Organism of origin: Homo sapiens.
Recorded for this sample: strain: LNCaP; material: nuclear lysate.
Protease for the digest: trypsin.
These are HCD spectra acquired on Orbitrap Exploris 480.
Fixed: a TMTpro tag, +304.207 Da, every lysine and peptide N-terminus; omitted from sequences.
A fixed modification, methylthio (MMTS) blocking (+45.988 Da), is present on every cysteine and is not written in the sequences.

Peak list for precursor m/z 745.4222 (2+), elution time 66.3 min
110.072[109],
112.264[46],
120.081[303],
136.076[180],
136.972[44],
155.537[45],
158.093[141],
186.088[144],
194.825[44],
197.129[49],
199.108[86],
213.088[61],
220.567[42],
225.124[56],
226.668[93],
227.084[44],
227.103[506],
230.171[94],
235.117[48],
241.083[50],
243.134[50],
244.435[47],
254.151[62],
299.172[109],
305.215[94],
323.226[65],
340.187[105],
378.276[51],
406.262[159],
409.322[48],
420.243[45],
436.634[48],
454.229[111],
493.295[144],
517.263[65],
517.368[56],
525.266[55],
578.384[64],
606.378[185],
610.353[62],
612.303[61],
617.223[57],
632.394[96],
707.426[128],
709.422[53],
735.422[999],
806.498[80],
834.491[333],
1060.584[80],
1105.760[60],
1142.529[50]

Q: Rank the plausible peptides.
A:
1. TSLEVPEINAL [very strong]

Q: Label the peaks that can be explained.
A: 406.262 -> b1 +T, 493.295 -> b2 +S, 606.378 -> b3 +L, 735.422 -> b4 +E, 834.491 -> b5 +V, 1060.584 -> b7 +PE, 299.172 -> y3-H2O, 578.384 -> a3, 707.426 -> a4, 806.498 -> a5, 340.187 -> int(PEI), 454.229 -> int(PEIN), 525.266 -> int(PEINA), 305.215 -> whole tag

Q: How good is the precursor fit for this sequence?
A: The mass error is -4.1 ppm, as the calculated m/z is 745.4253.

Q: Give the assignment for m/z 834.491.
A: The peak at m/z 834.491 is the ion b5, which here means the first 5 residues (TSLEV), charge 1+.

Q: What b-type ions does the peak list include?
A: b1, b2, b3, b4, b5 and b7.

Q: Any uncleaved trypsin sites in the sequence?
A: Count: 0.